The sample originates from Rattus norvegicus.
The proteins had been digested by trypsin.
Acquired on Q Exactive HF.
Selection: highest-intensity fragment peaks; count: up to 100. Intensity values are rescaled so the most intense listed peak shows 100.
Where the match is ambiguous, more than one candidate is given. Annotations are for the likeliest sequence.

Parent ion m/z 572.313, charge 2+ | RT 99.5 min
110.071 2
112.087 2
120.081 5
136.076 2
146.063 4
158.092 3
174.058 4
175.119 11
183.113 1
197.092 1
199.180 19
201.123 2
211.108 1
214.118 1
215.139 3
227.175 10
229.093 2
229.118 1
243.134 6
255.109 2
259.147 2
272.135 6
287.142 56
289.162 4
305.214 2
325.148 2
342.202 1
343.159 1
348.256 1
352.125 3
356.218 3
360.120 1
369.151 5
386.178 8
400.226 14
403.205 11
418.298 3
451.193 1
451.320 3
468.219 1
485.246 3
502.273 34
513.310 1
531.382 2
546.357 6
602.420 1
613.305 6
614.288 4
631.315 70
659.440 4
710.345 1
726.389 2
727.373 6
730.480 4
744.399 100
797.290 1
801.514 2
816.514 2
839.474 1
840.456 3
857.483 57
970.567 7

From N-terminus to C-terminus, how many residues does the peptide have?
It contains 9 residues.

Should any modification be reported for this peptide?
Yes, modified as follows: acetylation on the N-terminus.

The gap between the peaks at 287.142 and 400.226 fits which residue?
The separation is 113.084, consistent with leucine or isoleucine (L/I) at residue mass 113.084.

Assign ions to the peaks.
175.119	y1 +R
289.162	y2 +N
403.205	y3 +N
502.273	y4 +V
631.315	y5 +E
744.399	y6 +L
857.483	y7 +L
970.567	y8 +I
174.058	b1 +(ac)-M
287.142	b2 +I
400.226	b3 +L
513.310	b4 +L
158.092	y1-17
272.135	y2-17
386.178	y3-17
485.246	y4-17
613.305	y5-18
614.288	y5-17
726.389	y6-18
727.373	y6-17
839.474	y7-18
840.456	y7-17
146.063	a1
259.147	a2
199.180	internal IL-28
201.123	internal EV-28
211.108	internal EV-18
214.118	internal VN
215.139	internal LE-28
227.175	internal IL
229.093	internal NN
229.118	internal EV
243.134	internal LE
325.148	internal EVN-18
342.202	internal LEV
343.159	internal EVN
356.218	internal LLE
112.087	R-17 immonium

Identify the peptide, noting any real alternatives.
(ac)-MILLEVNNR - 0.99

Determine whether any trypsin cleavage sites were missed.
No.

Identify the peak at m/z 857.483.
For m/z 857.483, the assignment is y7: the last 7 residues (LLEVNNR), charge 1+.

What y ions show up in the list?
y1, y2, y3, y4, y5, y6, y7 and y8.